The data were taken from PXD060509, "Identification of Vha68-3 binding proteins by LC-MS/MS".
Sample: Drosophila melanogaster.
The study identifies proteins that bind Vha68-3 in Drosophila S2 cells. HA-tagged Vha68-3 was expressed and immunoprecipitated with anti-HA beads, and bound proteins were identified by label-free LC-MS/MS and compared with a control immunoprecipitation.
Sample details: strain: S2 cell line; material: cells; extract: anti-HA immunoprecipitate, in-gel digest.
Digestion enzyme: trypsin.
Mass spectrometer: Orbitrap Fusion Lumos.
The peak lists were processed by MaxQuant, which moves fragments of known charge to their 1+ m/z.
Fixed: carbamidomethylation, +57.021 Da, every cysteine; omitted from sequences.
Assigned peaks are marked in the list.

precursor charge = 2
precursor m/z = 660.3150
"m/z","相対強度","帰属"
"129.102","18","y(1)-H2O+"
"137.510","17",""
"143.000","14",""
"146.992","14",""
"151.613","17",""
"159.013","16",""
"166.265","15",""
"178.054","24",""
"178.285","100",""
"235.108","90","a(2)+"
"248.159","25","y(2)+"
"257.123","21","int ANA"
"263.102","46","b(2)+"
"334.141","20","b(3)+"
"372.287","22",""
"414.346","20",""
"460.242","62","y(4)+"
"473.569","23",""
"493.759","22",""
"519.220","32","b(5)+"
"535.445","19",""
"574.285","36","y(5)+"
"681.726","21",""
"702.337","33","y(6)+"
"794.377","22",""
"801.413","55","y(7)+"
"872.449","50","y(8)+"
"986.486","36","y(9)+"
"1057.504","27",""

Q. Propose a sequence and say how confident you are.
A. DFANAVQNPDTK (0.99)

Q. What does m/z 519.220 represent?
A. The signal at m/z 519.220 corresponds to b(5)+, namely the first 5 residues (DFANA), charge 1+.

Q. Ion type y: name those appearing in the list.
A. y2, y4, y5, y6, y7, y8 and y9.

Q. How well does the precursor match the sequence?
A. Theoretical m/z 660.3149; mass error +0.1 ppm.